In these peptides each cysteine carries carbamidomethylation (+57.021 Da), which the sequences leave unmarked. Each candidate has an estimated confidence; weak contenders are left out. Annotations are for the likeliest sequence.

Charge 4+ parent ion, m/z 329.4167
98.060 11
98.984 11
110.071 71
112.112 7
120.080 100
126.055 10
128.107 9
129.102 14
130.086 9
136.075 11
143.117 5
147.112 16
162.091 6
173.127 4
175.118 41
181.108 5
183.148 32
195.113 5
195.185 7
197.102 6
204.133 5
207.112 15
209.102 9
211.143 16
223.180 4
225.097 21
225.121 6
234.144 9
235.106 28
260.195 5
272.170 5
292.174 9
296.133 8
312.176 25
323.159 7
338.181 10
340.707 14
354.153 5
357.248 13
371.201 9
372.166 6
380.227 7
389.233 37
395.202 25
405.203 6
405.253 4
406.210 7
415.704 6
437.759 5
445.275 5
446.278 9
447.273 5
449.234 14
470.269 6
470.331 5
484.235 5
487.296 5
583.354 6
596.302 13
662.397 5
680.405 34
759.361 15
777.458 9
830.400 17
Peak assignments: 175.118 (y_1), 312.176 (y_2), 449.234 (y_3), 225.121 (y_3++), 596.302 (y_4), 759.361 (y_5), 830.400 (y_6), 415.704 (y_6++), 484.235 (y_7++), 323.159 (y_7+++), 296.133 (int. SHA), 354.153 (int. FSH-H2O), 372.166 (int. FSH), 110.071 (immonium H), 120.080 (immonium F), 136.075 (immonium Y)
Proposed peptide: IFSHAYFHHR (confidence 99%)
Modifications: none
Share of listed intensity explained: 41%
Cleavages seen: 7 of 9
Source protein: MOB-like protein phocein (Mob4, Q6PEB6)
Position in protein: 166-175
Precursor neutral mass: 1313.638 Da
Likely interfering peptide: IPPPLVHSK [z=3] - 147.112 (y_1), 211.143 (b_2), 234.144 (y_2), 371.201 (y_3), 470.269 (y_4), 583.354 (y_5), 680.405 (y_6), 777.458 (y_7)

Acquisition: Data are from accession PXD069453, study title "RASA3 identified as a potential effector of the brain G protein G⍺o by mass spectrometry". Sample from Mus musculus. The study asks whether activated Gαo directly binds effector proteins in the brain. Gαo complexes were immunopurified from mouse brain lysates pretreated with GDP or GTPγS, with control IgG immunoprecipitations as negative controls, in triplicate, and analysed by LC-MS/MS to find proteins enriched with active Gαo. Sample details: material: whole brain lysate immunoprecipitate; treatment: anti-Gαo IP, GDP; dose: 100 µM nucleotide; extract: gel plug in-gel tryptic digest. The peptides result from digestion with trypsin. Acquisition instrument: Q Exactive Plus.